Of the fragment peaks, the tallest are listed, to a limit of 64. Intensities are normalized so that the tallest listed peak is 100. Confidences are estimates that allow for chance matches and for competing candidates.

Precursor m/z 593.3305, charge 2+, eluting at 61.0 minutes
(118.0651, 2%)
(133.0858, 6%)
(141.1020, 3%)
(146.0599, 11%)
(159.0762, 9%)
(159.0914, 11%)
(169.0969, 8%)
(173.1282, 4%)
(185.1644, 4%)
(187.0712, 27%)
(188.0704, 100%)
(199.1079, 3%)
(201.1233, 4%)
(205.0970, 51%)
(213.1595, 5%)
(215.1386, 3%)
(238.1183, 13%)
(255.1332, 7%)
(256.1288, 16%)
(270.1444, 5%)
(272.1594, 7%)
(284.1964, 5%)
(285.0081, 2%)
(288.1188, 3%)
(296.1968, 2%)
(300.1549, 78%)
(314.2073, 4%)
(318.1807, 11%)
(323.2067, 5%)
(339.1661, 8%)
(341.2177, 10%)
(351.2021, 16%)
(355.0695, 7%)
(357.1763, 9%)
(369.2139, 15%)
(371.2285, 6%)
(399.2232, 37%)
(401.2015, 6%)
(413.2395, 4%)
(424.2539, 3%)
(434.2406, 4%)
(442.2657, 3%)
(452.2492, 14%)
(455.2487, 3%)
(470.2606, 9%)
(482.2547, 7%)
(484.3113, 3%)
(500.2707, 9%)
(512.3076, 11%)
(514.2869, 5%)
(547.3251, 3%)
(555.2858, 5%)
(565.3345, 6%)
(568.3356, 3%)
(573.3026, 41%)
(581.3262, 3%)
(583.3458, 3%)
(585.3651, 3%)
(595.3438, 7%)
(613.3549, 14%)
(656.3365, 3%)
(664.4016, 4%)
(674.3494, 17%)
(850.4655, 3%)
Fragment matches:
m/z 205.0970: y1
m/z 318.1807: y2
m/z 573.3026: y5
m/z 674.3494: y6
m/z 187.0712: b2
m/z 300.1549: b3
m/z 399.2232: b4
m/z 512.3076: b5
m/z 613.3549: b6
m/z 656.3365: y6-H2O
m/z 595.3438: b6-H2O
m/z 850.4655: b9-H2O
m/z 159.0762: a2
m/z 272.1594: a3
m/z 371.2285: a4
m/z 484.3113: a5
m/z 141.1020: int PA-CO
m/z 169.0969: int PA
m/z 173.1282: int SL-CO
m/z 185.1644: int LV-CO
m/z 199.1079: int TP
m/z 201.1233: int SL
m/z 213.1595: int LV
m/z 215.1386: int LT
m/z 238.1183: int PAS-H2O
m/z 256.1288: int PAS
m/z 270.1444: int TPA
m/z 284.1964: int ALV
m/z 296.1968: int VLT-H2O
m/z 314.2073: int VLT
m/z 357.1763: int TPAS
m/z 369.2139: int PASL
m/z 159.0914: Imm-W
Interpretation: DALVLTPASLW
Chance of being right: 0.99
PTMs: none
Formula: C56H88N12O16
Intensity explained: 62%
Source protein: BPI fold-containing family B member 1 (BPIFB1, Q8TDL5)
Residues: 466-476

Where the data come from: The sample analysed here came from Homo sapiens. The fragmentation method was HCD.